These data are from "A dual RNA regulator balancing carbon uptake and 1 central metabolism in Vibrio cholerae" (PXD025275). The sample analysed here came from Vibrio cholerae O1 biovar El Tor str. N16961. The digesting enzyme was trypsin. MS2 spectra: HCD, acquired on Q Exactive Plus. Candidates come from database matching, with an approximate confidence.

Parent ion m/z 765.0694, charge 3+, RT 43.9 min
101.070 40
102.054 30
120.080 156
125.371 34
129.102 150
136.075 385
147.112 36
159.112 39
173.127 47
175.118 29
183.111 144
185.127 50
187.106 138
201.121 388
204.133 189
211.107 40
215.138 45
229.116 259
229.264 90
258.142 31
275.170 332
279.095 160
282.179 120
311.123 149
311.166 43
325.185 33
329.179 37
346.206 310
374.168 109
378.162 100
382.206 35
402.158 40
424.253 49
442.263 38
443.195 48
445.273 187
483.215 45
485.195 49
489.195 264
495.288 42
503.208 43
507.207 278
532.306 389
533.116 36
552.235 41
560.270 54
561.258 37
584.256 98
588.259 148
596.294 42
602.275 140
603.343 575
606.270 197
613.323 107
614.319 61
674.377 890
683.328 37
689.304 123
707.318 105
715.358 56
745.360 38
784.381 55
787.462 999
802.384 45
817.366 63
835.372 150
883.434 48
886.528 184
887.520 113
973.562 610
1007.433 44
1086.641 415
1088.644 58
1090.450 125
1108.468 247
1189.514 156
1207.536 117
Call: EVYDVTGAGDTVISVLAASVAAGK, almost certain
Modified residues: none; Chemical formula: C100H165N25O36; Calculated mass: 2292.1849 Da; Error: +0.6 ppm; Share of listed intensity explained: 79%; From protein: Bifunctional protein HldE (hldE, A5F5J2); Position in protein: 255-278; Species: Vibrio cholerae; Precursor neutral mass: 2292.186 Da; Order not shown by the fragments: E1-V2, Y3-D4, G7-A8, G9-D10
Identified fragments:
102.054 → a1
129.102 → y1-H2O
136.075 → imm Y
147.112 → y1
185.127 → internal LA
187.106 → y2-NH3
201.121 → a2
204.133 → y2
211.107 → b2-H2O
229.116 → b2
258.142 → y3-NH3
275.170 → y3
279.095 → internal YD
329.179 → y4-NH3
346.206 → y4
374.168 → b3-H2O
378.162 → internal VYD
445.273 → y5
489.195 → b4-H2O
507.207 → b4
532.306 → y6
588.259 → b5-H2O
603.343 → y7
606.270 → b5
674.377 → y8
689.304 → b6-H2O
707.318 → b6
787.462 → y9
817.366 → b8-H2O
835.372 → b8
886.528 → y10
973.562 → y11
1007.433 → b10
1086.641 → y12
1090.450 → b11-H2O
1108.468 → b11
1189.514 → b12-H2O
1207.536 → b12